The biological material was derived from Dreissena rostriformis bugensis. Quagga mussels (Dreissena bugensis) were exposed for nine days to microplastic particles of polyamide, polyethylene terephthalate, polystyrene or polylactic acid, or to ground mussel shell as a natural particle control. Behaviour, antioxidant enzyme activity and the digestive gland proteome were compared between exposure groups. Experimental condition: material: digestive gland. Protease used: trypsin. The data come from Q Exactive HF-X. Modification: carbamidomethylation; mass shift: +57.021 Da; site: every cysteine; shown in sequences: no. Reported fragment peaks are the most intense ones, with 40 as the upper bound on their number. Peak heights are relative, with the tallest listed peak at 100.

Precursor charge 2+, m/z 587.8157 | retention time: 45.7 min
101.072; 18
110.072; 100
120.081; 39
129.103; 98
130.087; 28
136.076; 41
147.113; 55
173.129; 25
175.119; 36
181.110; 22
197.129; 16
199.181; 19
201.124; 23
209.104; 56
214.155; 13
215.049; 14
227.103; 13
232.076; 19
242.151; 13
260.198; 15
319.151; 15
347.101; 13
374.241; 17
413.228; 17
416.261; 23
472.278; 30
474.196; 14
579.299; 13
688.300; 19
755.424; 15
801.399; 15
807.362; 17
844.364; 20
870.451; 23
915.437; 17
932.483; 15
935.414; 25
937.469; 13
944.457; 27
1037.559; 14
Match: HAQTSYINLK (99%)
PTMs: none; Formula: C52H83N15O16; Theoretical neutral mass: 1173.6142 Da; Explained intensity: 53%; Backbone bonds with an ion: 6 of 9; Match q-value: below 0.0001; Source protein: ATP-dependent RNA helicase (DPMN_173878, A0A9D4E3P8); Location: 670-679; Measured neutral mass: 1173.617 Da; Residues the ladder does not order: Q3-Y6
What each peak is: 147.113 [y1]; 260.198 [y2]; 374.241 [y3]; 1037.559 [y9]; 209.104 [b2]; 688.300 [b6]; 801.399 [b7]; 915.437 [b8]; 129.103 [y1-H2O]; 130.087 [y1-NH3]; 319.151 [b3-H2O]; 181.110 [a2]; 579.299 [precursor-NH3++]; 101.072 [immonium Q]; 110.072 [immonium H]; 136.076 [immonium Y]